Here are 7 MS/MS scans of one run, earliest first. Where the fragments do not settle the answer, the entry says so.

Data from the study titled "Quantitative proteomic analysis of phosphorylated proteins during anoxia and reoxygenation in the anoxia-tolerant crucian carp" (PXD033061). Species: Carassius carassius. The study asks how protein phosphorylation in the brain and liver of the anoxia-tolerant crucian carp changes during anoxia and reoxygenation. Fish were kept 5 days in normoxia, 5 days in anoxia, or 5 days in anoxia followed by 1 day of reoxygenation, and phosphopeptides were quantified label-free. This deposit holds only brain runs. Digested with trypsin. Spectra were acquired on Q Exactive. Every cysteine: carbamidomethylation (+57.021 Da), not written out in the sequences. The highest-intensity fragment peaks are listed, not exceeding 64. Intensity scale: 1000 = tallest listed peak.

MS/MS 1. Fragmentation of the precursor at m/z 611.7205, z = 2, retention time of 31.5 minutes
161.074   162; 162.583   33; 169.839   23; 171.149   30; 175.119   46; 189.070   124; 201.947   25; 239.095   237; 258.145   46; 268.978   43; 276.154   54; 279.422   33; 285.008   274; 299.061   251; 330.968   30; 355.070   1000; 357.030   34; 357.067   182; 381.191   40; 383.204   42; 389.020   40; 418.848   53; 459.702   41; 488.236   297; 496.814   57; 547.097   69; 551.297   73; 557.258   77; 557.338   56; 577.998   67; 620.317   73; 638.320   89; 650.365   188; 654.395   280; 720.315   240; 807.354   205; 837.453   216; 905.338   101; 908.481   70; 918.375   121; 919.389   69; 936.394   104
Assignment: GMESYS(ph)PDEK
Estimated confidence: 98%
Molecular formula: C47H72N11O23PS
Explained peaks: y2 = 276.154, y4 = 488.236, y7 = 905.338, b2 = 189.070, y2-18 = 258.145, y5-98 = 557.258, y6-98 = 720.315, y7-98 = 807.354, y8-98 = 936.394, a2 = 161.074

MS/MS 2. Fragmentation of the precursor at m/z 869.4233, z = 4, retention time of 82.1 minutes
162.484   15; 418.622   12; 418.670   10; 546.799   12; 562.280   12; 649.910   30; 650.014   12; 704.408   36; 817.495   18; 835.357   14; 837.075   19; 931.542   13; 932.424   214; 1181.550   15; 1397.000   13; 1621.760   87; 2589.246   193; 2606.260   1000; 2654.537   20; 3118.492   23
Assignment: RIYATVLNTGNNTDGYKEQGVTFPSGEMQQR
Estimated confidence: 60%
Explained peaks: y4 = 562.280, y7 = 835.357, y8 = 932.424, b6 = 704.408, b7 = 817.495, b8 = 931.542

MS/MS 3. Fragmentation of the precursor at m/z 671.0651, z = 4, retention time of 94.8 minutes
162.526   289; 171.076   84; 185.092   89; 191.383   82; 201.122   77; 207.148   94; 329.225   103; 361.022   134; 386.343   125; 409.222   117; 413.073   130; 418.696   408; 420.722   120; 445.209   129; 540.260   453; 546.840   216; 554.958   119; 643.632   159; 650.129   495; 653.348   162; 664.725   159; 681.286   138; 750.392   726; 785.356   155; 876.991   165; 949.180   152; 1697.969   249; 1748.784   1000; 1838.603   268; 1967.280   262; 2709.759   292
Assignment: SGAQTPKS(ph)PPEHYLQETPLMFSR
Estimated confidence: 30%
Alternatives: SGAQTPKSPPEHYLQET(ph)PLMFSR, 25%
Positional isomers that this scan does not fully resolve.
Explained peaks, assuming the first: y3 = 409.222, y4 = 540.260, y5 = 653.348, y6 = 750.392, b5 = 445.209

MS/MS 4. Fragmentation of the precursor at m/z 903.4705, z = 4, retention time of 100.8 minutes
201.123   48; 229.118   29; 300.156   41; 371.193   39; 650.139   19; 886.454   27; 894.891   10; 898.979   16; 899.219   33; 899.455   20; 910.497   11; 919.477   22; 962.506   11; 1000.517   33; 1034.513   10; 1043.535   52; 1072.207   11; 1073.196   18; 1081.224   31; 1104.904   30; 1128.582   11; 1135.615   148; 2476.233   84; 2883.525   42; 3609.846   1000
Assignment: DLAALEDKVNTLGGEADRLQQTHPQNASQIHLK
Estimated confidence: 90%
Molecular formula: C153H252N48O53
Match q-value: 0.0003
Explained peaks: y8 = 910.497, y10 = 1135.615, y26 = 2883.525, b2 = 229.118, b3 = 300.156, b4 = 371.193, b23 = 2476.233, b29^3 = 1034.513, b30^3 = 1072.207, a2 = 201.123, prec-17^4 = 899.219

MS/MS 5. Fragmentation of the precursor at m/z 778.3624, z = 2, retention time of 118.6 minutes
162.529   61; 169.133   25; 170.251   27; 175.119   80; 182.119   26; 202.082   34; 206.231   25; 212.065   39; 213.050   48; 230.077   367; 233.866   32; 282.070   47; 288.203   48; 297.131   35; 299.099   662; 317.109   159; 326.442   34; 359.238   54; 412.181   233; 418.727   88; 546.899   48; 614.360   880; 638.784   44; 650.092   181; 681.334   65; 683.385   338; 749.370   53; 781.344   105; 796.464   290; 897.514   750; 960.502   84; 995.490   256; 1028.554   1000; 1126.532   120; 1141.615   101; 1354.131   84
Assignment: NDSIMTLS(ph)PSAALR
Estimated confidence: 99%
Molecular formula: C61H107N18O25PS
Explained peaks: y1 = 175.119, y2 = 288.203, y3 = 359.238, y6 = 614.360, y9 = 995.490, y10 = 1126.532, b2 = 230.077, b3 = 317.109, y7-98 = 683.385, y8-98 = 796.464, y9-98 = 897.514, y10-98 = 1028.554, b2-18 = 212.065, b2-17 = 213.050, b3-18 = 299.099, b4-18 = 412.181, a2 = 202.082

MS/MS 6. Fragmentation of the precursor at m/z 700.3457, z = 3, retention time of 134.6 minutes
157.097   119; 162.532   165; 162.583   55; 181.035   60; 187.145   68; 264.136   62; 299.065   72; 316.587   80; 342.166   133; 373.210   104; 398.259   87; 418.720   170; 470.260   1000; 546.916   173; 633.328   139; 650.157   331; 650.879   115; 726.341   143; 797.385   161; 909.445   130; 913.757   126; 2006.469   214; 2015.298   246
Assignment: SPPSLTDDLYTLYYPPEK
Estimated confidence: 60%
Explained peaks: y3 = 373.210, y4 = 470.260, y5 = 633.328, y15^2 = 909.445, b3-18 = 264.136, a2 = 157.097

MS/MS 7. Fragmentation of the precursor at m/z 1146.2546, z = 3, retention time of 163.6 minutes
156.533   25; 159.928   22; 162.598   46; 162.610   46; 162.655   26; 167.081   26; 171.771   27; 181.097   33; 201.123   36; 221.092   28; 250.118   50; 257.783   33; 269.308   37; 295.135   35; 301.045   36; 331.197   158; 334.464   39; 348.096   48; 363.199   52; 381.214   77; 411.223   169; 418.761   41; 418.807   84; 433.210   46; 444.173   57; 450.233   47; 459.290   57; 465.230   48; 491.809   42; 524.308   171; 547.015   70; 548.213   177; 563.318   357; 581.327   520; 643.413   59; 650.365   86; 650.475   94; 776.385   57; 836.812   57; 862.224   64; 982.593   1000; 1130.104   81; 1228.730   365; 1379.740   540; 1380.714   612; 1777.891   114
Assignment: SIS(ph)PTLPTSQSPSGSDISLSSVFVPLEAIKPSK
Estimated confidence: 50%
Explained peaks: y3 = 331.197, y4 = 459.290, y6 = 643.413, y9 = 982.593, y11 = 1228.730, y27^2 = 1379.740, b2 = 201.123, b5-18 = 548.213, b6-98 = 581.327, PLEA internal = 411.223, PSGSD internal = 444.173, PLEAI internal = 524.308